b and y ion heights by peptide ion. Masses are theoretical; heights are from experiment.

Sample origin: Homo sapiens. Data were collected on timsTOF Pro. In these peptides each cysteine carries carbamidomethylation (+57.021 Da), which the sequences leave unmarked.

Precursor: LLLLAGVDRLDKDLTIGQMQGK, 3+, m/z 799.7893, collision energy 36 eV
227.175 | 17% = b2; 332.193 | 30% = y3; 340.259 | 57% = b3; 453.344 | 44% = b4; 463.233 | 28% = y4; 476.303 | 36% = b9^2; 524.381 | 69% = b5; 532.845 | 46% = b10^2
545.782 | 50% = y10^2; 581.402 | 27% = b6; 591.292 | 42% = y5; 609.829 | 38% = y11^2; 648.313 | 68% = y6; 680.471 | 16% = b7; 711.919 | 36% = b13^2; 761.397 | 40% = y7
768.461 | 34% = b14^2; 801.935 | 40% = y14^2; 818.985 | 49% = b15^2; 859.449 | 56% = y15^2; 862.445 | 27% = y8; 875.527 | 9% = b16^2; 908.983 | 52% = y16^2; 937.494 | 24% = y17^2
968.067 | 24% = b18^2; 973.012 | 100% = y18^2; 975.529 | 9% = y9; 1029.554 | 83% = y19^2; 1086.096 | 59% = y20^2; 1090.556 | 8% = y10; 1307.805 | 8% = b12

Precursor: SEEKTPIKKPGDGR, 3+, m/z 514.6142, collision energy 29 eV
217.082 | 80% = b2; 232.140 | 72% = y2; 346.124 | 69% = b3; 404.189 | 83% = y4; 474.219 | 14% = b4; 484.288 | 100% = y9^2; 501.242 | 96% = y5; 521.301 | 14% = b9^2
534.812 | 94% = y10^2; 575.267 | 66% = b5; 598.859 | 14% = y11^2; 629.337 | 92% = y6; 663.380 | 77% = y12^2; 757.432 | 82% = y7; 967.568 | 49% = y9

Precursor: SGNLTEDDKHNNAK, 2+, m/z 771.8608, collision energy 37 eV
259.104 | 35% = b3; 332.193 | 37% = y3; 372.188 | 60% = b4; 446.236 | 100% = y4; 473.235 | 42% = b5; 583.295 | 36% = y5; 602.278 | 12% = b6; 711.390 | 46% = y6
717.305 | 51% = b7; 826.417 | 32% = y7; 832.332 | 33% = b8; 941.444 | 36% = y8; 1070.486 | 34% = y9; 1171.534 | 19% = y10; 1211.529 | 12% = b11; 1325.572 | 6% = b12
1396.609 | 32% = b13

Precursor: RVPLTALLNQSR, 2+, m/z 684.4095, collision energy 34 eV
390.210 | 18% = y3; 504.252 | 23% = y4; 617.337 | 100% = y5; 638.398 | 84% = b6; 730.421 | 42% = y6; 751.482 | 42% = b7; 801.458 | 44% = y7; 864.567 | 37% = b8
902.505 | 70% = y8; 1106.668 | 37% = b10; 1112.642 | 51% = y10; 1211.711 | 39% = y11

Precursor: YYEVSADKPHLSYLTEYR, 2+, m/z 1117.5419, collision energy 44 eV
338.182 | 46% = y2; 456.177 | 100% = b3; 555.245 | 100% = b4; 568.273 | 36% = y4; 642.277 | 71% = b5; 681.357 | 37% = y5; 713.314 | 20% = b6; 828.341 | 95% = b7
844.420 | 53% = y6; 931.452 | 42% = y7; 1044.536 | 17% = y8; 1053.489 | 64% = b9; 1278.648 | 39% = y10

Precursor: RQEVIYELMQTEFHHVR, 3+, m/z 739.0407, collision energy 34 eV
274.187 | 34% = y2; 274.656 | 100% = y4^2; 348.190 | 42% = y5^2; 395.216 | 34% = b6^2; 411.246 | 34% = y3; 459.738 | 24% = b7^2; 463.236 | 40% = y7^2; 513.278 | 42% = b4
516.280 | 50% = b8^2; 527.265 | 62% = y8^2; 548.305 | 45% = y4; 581.800 | 38% = b9^2; 592.785 | 26% = y9^2; 626.362 | 72% = b5; 649.327 | 53% = y10^2; 695.374 | 31% = y5
696.353 | 18% = b11^2; 789.425 | 20% = b6; 824.416 | 43% = y6; 834.409 | 19% = b13^2; 901.456 | 60% = y14^2; 902.938 | 19% = b14^2; 918.468 | 22% = b7; 925.464 | 38% = y7
971.467 | 43% = b15^2; 1021.002 | 58% = b16^2; 1030.007 | 31% = y16^2; 1031.552 | 37% = b8; 1053.522 | 16% = y8; 1162.593 | 21% = b9; 1184.563 | 35% = y9; 1290.651 | 35% = b10
1391.699 | 34% = b11

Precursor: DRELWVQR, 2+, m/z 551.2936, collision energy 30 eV
303.178 | 49% = y2; 401.178 | 80% = b3; 402.246 | 49% = y3; 514.262 | 48% = b4; 588.325 | 67% = y4; 700.341 | 48% = b5; 701.409 | 66% = y5; 799.410 | 100% = b6
830.452 | 91% = y6; 927.468 | 39% = b7

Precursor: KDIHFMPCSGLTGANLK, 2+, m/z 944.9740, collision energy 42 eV
260.197 | 75% = y2; 357.213 | 80% = b3; 374.240 | 29% = y3; 445.277 | 55% = y4; 494.272 | 30% = b4; 502.298 | 42% = y5; 603.346 | 44% = y6; 641.341 | 100% = b5
772.381 | 95% = b6; 860.484 | 27% = y9; 1020.514 | 61% = y10; 1029.464 | 44% = b8; 1117.567 | 65% = y11; 1248.608 | 18% = y12; 1395.676 | 37% = y13; 1515.708 | 30% = b14
1532.735 | 20% = y14

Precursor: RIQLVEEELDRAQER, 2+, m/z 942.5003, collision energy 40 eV
304.162 | 68% = y2; 659.358 | 100% = y5; 739.446 | 35% = b6; 868.489 | 74% = b7; 887.469 | 21% = y7; 997.531 | 40% = b8; 1225.642 | 68% = b10

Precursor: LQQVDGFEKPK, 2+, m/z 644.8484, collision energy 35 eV
242.150 | 61% = b2; 244.166 | 100% = y2; 370.208 | 46% = b3; 372.261 | 38% = y3; 501.303 | 43% = y4; 584.304 | 45% = b5; 641.325 | 20% = b6; 648.372 | 10% = y5
705.393 | 65% = y6; 788.394 | 61% = b7; 820.420 | 68% = y7; 919.488 | 35% = y8; 1045.531 | 25% = b9; 1047.547 | 43% = y9; 1175.605 | 9% = y10